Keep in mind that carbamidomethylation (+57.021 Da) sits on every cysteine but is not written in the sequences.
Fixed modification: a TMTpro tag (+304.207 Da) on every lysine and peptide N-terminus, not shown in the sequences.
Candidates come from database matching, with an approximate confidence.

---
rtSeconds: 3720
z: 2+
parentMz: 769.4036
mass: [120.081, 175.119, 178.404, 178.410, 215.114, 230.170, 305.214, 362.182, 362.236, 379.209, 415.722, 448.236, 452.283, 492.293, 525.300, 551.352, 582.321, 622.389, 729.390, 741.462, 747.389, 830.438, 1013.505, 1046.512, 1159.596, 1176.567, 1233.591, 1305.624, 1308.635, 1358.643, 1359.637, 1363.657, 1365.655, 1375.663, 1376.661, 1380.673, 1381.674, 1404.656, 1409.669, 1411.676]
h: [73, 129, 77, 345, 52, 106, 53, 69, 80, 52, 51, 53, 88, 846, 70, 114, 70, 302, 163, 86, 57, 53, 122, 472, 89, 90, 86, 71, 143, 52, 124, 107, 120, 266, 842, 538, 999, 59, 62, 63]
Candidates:
1. GYGFTTDLFGR (99%)
Modified residues: only the fixed ones
Formula: C65[13C]7H105N15[15N]2O20
Bonds covered: 8 of 10
From protein: Heterogeneous nuclear ribonucleoprotein F (HNRNPF, P52597)
Location: 252-262
Organism: Homo sapiens
Neutral mass: 1536.793 Da
Cleavage: one end was not made by the enzyme
Residues whose order the peaks leave open: T6-D7, F9-G10
Peaks accounted for:
ion	m/z
y(1)	175.119
y(3)	379.209
y(4)	492.293
y(9)	1013.505
y(10)	1176.567
b(1)	362.236
b(2)	525.300
b(3)	582.321
b(4)	729.390
b(5)	830.438
b(7)	1046.512
b(8)	1159.596
y(2)-17	215.114
y(3)-17	362.182
F immonium	120.081
whole tag	305.214

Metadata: The sample was sourced from Homo sapiens. Sample details: strain: HCT116; material: cell lysate; extract: soluble fraction after 48-58 °C heat gradient; multiplexed treatments: water control, O-acetyl-ADP-ribose, ADP-ribose, nicotinamide, NAD, AMP (1 mM each). Proteins were digested with trypsin. Fragmentation by HCD; spectra measured on Orbitrap Fusion Lumos.